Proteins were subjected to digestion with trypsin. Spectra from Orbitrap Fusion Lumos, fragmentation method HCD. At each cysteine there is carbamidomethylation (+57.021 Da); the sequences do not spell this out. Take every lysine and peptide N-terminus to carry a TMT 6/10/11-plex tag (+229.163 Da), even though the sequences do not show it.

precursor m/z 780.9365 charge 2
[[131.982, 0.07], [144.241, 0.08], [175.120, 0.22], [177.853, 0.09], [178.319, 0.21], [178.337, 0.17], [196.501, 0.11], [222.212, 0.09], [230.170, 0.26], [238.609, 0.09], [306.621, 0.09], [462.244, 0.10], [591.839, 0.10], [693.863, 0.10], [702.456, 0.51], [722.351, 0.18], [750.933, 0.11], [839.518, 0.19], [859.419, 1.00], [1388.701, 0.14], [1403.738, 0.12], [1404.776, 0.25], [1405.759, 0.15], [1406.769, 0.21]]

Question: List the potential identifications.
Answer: {"KDHPYTWR": "95%"}

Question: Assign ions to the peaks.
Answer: {"859.419": "y6", "702.456": "b2", "230.170": "cleaved tag", "175.120": "y1", "839.518": "b3", "722.351": "y5", "591.839": "b6-H2O 2+", "462.244": "y3"}

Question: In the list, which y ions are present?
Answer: y1, y3, y5 and y6.

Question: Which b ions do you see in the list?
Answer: b2 and b3.

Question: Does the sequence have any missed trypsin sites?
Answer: Missed cleavages: 1; C-terminal to K1.

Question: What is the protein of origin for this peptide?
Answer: Protein phosphatase methylesterase 1 (PPME1, Q9Y570), residues 281 to 288.